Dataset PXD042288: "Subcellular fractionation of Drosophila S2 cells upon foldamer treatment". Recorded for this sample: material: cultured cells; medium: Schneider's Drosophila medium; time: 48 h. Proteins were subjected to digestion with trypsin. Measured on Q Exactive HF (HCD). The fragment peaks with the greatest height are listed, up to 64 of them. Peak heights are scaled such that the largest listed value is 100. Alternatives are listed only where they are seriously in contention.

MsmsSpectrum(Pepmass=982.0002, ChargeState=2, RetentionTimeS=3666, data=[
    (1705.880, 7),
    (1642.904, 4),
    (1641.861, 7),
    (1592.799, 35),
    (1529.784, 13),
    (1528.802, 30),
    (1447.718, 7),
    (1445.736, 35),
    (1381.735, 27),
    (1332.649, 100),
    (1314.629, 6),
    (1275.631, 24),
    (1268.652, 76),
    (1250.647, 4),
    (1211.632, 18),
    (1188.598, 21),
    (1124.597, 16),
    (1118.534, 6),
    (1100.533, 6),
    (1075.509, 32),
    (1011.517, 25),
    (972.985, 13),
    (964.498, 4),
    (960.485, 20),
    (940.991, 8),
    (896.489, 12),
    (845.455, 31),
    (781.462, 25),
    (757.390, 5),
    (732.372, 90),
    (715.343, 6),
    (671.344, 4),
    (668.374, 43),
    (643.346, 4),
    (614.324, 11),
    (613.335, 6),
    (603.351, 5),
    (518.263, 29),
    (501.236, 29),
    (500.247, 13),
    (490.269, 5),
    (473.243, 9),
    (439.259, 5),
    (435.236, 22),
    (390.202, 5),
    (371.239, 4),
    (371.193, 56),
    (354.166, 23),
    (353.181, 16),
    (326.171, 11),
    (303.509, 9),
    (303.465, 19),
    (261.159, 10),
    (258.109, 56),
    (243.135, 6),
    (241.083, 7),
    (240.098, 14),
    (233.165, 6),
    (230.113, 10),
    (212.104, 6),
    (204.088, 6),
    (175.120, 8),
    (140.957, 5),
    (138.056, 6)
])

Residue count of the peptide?
17 amino acid residues.

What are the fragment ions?
175.120 [y1], 435.236 [y3], 732.372 [y6], 845.455 [y7], 960.485 [y8], 1075.509 [y9], 1188.598 [y10], 1275.631 [y11], 1332.649 [y12], 1445.736 [y13], 1592.799 [y14], 1705.880 [y15], 258.109 [b2], 371.193 [b3], 518.263 [b4], 1118.534 [b10], 371.239 [y3-CH4SO], 668.374 [y6-CH4SO], 715.343 [y6-NH3], 781.462 [y7-CH4SO], 896.489 [y8-CH4SO], 1011.517 [y9-CH4SO], 1124.597 [y10-CH4SO], 1211.632 [y11-CH4SO], 1268.652 [y12-CH4SO], 1314.629 [y12-H2O], 1381.735 [y13-CH4SO], 1528.802 [y14-CH4SO], 240.098 [b2-H2O], 241.083 [b2-NH3], 353.181 [b3-H2O], 354.166 [b3-NH3], 500.247 [b4-H2O], 501.236 [b4-NH3], 613.335 [b5-H2O], 614.324 [b5-NH3], 671.344 [b6-NH3], 757.390 [b7-H2O], 1100.533 [b10-H2O], 230.113 [a2], 490.269 [a4], 972.985 [parent-H2O++], 233.165 [IF-CO internal], 243.135 [EI internal], 261.159 [IF internal], 326.171 [DIP internal], 390.202 [EIF internal]

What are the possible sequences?
1. QEIFLGSLDDIPAEM[Oxidation]LR, 0.99

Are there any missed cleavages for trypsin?
No, none.